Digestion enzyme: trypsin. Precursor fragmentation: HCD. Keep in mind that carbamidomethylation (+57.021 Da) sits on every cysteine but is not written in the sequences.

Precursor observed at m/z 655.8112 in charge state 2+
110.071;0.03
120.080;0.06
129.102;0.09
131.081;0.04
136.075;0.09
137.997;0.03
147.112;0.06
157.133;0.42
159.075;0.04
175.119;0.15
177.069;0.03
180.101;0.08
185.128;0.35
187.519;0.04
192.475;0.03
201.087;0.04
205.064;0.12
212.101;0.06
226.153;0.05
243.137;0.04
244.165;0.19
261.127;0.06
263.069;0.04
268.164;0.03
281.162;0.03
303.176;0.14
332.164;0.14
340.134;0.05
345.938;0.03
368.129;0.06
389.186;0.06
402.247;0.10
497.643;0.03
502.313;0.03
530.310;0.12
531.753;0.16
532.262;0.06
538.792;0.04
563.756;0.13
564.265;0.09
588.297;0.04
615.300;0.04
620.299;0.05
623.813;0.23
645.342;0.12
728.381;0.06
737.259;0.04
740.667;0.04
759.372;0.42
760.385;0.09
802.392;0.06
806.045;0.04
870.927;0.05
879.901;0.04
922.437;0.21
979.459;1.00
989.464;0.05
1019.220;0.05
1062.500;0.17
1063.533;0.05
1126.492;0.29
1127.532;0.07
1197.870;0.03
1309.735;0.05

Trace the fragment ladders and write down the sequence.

Taking the precursor at m/z 655.8112 with its charge of 2+, we get a neutral mass of 1309.608 Da.

y ions: C-terminus first, starting mass water plus a proton (19.018):
y1 175.119: +156.101 = R
y2 303.176: +128.057 = Q
y3 402.247: +99.071 = V
y4 530.310: +128.063 = Q
y5 645.342: +115.032 = D
y6 759.372: +114.030 = N
y7 922.437: +163.065 = Y
y8 979.459: +57.022 = G
y9 1126.492: +147.033 = M(+15.99)
Remainder from the last y ion to MH+: 184.12 = a mass that would fit A + L/I

The b series is read from the N-terminus and starts from a proton (1.007):
b2 185.128: +184.121 = a mass that would fit A + L/I
b3 332.164: +147.036 = M(+15.99)
b4 389.186: +57.022 = G

Combined: [184.121]M(ox)GYNDQVQR. These steps give only the mass of each gap.

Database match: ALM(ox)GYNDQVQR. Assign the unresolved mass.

- AL: calculated 184.121, observed 184.121
The peptide's calculated mass is 1309.608 Da.

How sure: 0.99
Matched peaks:
imm(Y) 136.075
a2 157.133
y1 175.119
int(M(ox)G-CO) 177.069
b2 185.128
int(M(ox)G) 205.064
int(LM(ox)) 261.127
b3-CH4SO 268.164
y2 303.176
b3 332.164
int(M(ox)GY) 368.129
b4 389.186
y3 402.247
y4 530.310
y9-CH4SO++ 531.753
y9++ 563.756
y10-CH4SO++ 588.297
y10++ 620.299
p-CH4SO++ 623.813
y5 645.342
y6 759.372
y7 922.437
y8 979.459
y9-CH4SO 1062.500
y9 1126.492